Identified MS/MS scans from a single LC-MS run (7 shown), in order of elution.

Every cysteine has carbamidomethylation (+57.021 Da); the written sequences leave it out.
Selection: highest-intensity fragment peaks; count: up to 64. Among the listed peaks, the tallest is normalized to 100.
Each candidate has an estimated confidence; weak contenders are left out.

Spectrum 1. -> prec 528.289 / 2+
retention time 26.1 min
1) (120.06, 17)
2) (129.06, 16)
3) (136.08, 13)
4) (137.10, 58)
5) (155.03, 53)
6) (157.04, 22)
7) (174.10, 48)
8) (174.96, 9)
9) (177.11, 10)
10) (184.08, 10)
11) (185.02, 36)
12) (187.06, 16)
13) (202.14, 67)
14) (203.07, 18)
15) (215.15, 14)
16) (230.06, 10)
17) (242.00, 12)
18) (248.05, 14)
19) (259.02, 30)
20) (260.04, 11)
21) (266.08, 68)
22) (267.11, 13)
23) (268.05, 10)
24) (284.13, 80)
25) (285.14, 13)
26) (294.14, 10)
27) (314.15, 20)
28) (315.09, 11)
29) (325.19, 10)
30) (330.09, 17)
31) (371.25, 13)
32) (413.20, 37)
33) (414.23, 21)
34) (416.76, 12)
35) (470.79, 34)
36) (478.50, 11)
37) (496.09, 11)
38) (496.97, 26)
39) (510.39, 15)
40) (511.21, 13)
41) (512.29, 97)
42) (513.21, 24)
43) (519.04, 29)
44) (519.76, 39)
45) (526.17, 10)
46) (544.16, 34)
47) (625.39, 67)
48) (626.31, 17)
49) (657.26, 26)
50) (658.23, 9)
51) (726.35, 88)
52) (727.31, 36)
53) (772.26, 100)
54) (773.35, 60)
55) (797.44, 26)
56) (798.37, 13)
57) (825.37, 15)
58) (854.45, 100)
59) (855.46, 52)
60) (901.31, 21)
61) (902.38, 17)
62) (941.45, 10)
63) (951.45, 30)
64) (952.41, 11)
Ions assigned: 174.10 (a2+) | 184.08 (b2-H2O+) | 185.02 (y1+ or b2-NH3+) | 202.14 (b2+) | 242.00 (b3-NH3+) | 259.02 (b3+) | 314.15 (y2+) | 330.09 (b4+) | 413.20 (y3+) | 512.29 (y4+) | 513.21 (y4+ isotope) | 526.17 (b6-H2O+) | 544.16 (b6+) | 625.39 (y5+) | 726.35 (y6+) | 727.31 (y6+ isotope) | 797.44 (y7+) | 798.37 (y7+ isotope) | 854.45 (y8+) | 855.46 (y8+ isotope) | 941.45 (y9+)
Possible peptides:
1. NSGATIVVER(+10) (0.99)
Share of listed intensity explained: 45%
Bond coverage: 8 of 9
Order not shown by the fragments: E9-R10

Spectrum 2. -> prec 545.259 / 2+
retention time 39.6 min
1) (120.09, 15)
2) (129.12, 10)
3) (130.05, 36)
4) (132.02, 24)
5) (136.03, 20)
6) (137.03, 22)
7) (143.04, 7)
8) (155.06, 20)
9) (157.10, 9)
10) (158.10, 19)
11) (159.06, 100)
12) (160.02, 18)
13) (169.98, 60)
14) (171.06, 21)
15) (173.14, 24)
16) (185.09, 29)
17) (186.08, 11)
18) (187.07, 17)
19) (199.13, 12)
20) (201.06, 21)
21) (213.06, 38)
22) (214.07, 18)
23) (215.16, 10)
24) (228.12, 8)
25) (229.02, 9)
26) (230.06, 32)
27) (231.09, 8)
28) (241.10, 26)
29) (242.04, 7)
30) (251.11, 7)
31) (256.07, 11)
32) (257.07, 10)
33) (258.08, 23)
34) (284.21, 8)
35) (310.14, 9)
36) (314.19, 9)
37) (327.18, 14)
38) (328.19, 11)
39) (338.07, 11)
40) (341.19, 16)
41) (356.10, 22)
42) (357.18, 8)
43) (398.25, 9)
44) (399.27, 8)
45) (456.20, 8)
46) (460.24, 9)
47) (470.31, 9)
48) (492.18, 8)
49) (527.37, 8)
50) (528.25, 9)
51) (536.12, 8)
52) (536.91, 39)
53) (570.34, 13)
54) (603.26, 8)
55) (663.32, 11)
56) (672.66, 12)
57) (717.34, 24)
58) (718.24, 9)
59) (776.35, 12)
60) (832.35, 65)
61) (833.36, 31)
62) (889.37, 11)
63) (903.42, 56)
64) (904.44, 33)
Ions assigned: 120.09 (imm. F) | 137.03 (y1-H2O+) | 155.06 (y1+) | 230.06 (a2+) | 258.08 (b2+) | 341.19 (y3+) | 456.20 (y4+) | 492.18 (a4+) | 536.12 (precursor-H2O++) | 570.34 (y5+) | 717.34 (y6+) | 718.24 (y6+ isotope) | 832.35 (y7+) | 833.36 (y7+ isotope) | 903.42 (y8+) | 904.44 (y8+ isotope)
Possible peptides:
1. WADFNDSVK(+8) (0.99)
Share of listed intensity explained: 32%
Bond coverage: 7 of 8
Order not shown by the fragments: S7-V8

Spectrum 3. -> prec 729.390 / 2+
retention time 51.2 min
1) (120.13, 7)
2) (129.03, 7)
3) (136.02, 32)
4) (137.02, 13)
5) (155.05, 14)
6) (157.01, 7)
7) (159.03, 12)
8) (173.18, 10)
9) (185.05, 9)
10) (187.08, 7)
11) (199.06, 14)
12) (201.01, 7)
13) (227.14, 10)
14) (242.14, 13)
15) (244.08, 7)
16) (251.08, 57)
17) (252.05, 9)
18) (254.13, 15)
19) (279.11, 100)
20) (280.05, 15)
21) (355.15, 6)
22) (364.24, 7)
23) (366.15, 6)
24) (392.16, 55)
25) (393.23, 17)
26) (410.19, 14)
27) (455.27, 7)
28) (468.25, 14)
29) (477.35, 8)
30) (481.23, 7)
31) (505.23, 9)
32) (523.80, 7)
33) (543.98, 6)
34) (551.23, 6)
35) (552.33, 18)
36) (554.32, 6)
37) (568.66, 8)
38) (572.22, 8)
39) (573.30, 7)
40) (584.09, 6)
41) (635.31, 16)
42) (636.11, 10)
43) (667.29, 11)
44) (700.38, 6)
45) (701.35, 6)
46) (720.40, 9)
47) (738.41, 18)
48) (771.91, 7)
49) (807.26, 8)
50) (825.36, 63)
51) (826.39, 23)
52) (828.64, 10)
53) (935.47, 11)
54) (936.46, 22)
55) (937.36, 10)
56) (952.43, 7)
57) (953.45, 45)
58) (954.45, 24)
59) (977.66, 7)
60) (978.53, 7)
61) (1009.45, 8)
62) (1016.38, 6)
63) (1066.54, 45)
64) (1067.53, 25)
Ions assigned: 136.02 (imm. Y) | 155.05 (y1+) | 251.08 (a2+) | 254.13 (y2+) | 279.11 (b2+) | 364.24 (a3+) | 392.16 (b3+) | 410.19 (y4+) | 468.25 (y10-H2O++) | 481.23 (y5+) | 505.23 (b4+) | 552.33 (y6+) | 667.29 (y7+) | 738.41 (y8+) | 825.36 (y9+) | 826.39 (y9+ isotope) | 935.47 (y10-H2O+) | 936.46 (y10-NH3+) | 937.36 (y10-NH3+ isotope) | 953.45 (y10+) | 954.45 (y10+ isotope) | 1066.54 (y11+) | 1067.53 (y11+ isotope)
Possible peptides:
1. DYILQSADAAGVVK(+8) (0.99)
Share of listed intensity explained: 64%
Bond coverage: 11 of 13
Order not shown by the fragments: D1-Y2, G11-V12

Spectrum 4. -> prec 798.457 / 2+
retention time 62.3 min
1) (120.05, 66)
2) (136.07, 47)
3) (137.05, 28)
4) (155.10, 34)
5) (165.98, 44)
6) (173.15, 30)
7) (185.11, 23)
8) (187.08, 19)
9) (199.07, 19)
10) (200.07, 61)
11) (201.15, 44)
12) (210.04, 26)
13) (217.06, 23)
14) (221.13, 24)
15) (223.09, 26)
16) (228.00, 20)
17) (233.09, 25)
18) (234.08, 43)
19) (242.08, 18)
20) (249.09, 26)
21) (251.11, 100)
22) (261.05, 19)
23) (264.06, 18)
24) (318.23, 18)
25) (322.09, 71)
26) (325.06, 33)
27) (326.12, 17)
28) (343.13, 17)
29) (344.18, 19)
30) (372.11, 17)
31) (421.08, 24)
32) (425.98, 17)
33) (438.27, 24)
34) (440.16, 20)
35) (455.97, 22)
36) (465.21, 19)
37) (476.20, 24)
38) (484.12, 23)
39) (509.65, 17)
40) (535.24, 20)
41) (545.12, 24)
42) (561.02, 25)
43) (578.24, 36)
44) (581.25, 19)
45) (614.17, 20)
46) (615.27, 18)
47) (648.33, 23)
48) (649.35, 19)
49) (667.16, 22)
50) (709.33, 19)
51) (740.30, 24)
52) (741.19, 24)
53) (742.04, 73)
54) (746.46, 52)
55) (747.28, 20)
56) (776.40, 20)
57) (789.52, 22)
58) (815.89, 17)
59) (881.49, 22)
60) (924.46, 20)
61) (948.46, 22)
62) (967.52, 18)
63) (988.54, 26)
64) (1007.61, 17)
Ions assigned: 120.05 (imm. F) | 136.07 (imm. Y) | 155.10 (y1+) | 223.09 (a2+) | 233.09 (b2-H2O+) | 251.11 (b2+) | 318.23 (y2+) | 322.09 (b3+) | 421.08 (b4+) | 465.21 (y3+) | 535.24 (b5+) | 578.24 (y4+) | 648.33 (b6+) | 742.04 (y12++) | 789.52 (precursor-H2O++) | 948.46 (y7+)
Possible peptides:
1. IHAVNLLQELFYK(+8) (0.99)
Share of listed intensity explained: 35%
Bond coverage: 10 of 12
Order not shown by the fragments: L7-E9

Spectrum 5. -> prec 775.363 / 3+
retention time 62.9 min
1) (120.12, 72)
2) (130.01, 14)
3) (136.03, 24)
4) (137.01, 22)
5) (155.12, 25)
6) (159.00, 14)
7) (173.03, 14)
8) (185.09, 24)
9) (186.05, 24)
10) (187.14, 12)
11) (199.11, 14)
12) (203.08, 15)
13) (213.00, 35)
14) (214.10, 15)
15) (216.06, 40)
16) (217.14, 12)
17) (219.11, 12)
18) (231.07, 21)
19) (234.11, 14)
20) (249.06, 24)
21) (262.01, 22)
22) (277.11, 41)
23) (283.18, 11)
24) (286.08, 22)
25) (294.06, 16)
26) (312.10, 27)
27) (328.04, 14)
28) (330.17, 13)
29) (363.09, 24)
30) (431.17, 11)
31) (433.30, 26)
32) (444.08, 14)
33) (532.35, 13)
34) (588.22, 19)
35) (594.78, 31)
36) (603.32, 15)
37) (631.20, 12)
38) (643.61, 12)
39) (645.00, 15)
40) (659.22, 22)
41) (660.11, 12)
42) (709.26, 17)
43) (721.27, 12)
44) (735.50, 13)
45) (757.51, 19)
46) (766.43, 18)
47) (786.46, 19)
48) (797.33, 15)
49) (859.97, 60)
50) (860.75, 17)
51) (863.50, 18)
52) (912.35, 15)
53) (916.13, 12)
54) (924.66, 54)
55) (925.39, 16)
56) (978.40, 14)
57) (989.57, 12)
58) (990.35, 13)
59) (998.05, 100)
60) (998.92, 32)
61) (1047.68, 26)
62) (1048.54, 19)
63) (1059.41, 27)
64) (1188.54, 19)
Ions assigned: 120.12 (imm. F) | 155.12 (y1+) | 203.08 (a2+) | 213.00 (b2-H2O+) | 231.07 (b2+) | 286.08 (y2+) | 312.10 (b3-H2O+) | 330.17 (b3+) | 433.30 (y3+) | 532.35 (y4+) | 588.22 (b5-H2O+) | 603.32 (y5+) | 786.46 (y13++) | 859.97 (y14++) | 863.50 (y7+) | 924.66 (y15++) | 978.40 (y8+) | 998.05 (y16++) | 1047.68 (y17++)
Possible peptides:
1. ETVFEFTR(+10)NPDDEMAVFMK(+8) (0.99)
Share of listed intensity explained: 42%
Bond coverage: 12 of 18
Order not shown by the fragments: E1-T2, T7-D11, E13-M14

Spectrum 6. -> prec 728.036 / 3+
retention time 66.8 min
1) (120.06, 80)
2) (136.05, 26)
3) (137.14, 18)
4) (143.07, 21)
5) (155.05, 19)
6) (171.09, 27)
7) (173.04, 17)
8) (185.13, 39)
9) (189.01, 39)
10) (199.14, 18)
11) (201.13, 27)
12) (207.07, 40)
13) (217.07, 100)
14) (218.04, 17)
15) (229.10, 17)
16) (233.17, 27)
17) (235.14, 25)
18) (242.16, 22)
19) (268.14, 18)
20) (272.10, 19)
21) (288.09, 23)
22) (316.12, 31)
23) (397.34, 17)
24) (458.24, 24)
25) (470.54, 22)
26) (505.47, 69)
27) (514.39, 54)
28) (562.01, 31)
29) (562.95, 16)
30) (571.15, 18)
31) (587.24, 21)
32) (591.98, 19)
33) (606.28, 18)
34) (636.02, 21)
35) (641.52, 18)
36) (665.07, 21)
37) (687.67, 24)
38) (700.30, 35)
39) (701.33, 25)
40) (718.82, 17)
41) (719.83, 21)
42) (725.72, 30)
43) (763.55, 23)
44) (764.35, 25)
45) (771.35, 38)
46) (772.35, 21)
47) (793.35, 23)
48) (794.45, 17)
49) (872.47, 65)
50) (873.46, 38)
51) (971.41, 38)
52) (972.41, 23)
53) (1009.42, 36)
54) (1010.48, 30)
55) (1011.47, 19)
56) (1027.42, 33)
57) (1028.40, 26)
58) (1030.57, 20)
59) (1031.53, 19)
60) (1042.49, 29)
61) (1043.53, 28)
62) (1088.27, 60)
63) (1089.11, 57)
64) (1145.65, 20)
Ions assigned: 120.06 (imm. F) | 155.05 (y1+) | 201.13 (a2+) | 229.10 (b2+) | 242.16 (y2+) | 397.34 (b7++) | 458.24 (y4+) | 514.39 (b9++) | 587.24 (y5+) | 606.28 (b11++) | 700.30 (y6+) | 771.35 (y7+) | 772.35 (y7+ isotope) | 793.35 (b7+) | 872.47 (y8+) | 873.46 (y8+ isotope) | 971.41 (y9+) | 972.41 (y9+ isotope) | 1009.42 (b9-H2O+) | 1010.48 (b9-H2O+ isotope) | 1027.42 (b9+) | 1028.40 (b9+ isotope) | 1042.49 (y10+)
Possible peptides:
1. DLHPMAQFSIAVTALESESK(+8) (0.99)
Share of listed intensity explained: 39%
Bond coverage: 12 of 19
Order not shown by the fragments: D1-L2, H3-Q7, F8-S9, S17-E18

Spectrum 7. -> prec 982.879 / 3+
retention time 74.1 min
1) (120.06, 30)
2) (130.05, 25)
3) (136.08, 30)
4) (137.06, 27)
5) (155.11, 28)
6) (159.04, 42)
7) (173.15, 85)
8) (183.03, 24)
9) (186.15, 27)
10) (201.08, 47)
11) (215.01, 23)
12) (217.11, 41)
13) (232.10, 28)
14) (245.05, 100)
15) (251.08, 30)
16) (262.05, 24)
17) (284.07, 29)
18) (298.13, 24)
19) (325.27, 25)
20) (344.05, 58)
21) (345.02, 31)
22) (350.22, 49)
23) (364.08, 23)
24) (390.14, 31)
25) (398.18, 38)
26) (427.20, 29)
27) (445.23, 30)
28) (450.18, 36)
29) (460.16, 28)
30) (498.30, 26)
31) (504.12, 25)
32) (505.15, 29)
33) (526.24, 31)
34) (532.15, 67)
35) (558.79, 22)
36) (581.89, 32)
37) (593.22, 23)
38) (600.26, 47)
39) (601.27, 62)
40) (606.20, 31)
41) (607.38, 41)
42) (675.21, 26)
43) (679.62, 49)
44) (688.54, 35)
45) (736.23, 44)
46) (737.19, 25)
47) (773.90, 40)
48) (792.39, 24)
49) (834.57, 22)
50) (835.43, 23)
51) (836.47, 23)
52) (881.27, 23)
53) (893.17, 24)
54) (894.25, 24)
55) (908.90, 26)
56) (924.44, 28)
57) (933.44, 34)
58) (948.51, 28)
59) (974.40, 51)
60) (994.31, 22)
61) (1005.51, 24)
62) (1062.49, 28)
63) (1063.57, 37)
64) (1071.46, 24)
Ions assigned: 120.06 (imm. F) | 130.05 (y1-NH3+) | 398.18 (b3+) | 460.16 (y4+) | 593.22 (y10++) | 688.54 (b14++) | 736.23 (y6+ or b7+) | 773.90 (b16++) | 835.43 (b8+) | 924.44 (y8+) | 948.51 (b9+) | 1005.51 (b10+) | 1062.49 (b11+) | 1071.46 (y9+)
Possible peptides:
1. RLQPGSPVLGGVLTLGLTNFTSFEALEK selected as M+2 (0.90)
Share of listed intensity explained: 19%
Bond coverage: 11 of 27
Order not shown by the fragments: R1-Q3, P4-V8, V12-T14, L15-G16, L17-T18, T21-E24, A25-K28

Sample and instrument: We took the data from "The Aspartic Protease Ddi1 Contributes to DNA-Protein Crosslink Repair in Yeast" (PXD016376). Species: Saccharomyces cerevisiae. Digestion was done with trypsin. The fragmentation method was HCD, and the measurements were made on Orbitrap Fusion. The fragment scans are low resolution (about ±0.5 m/z).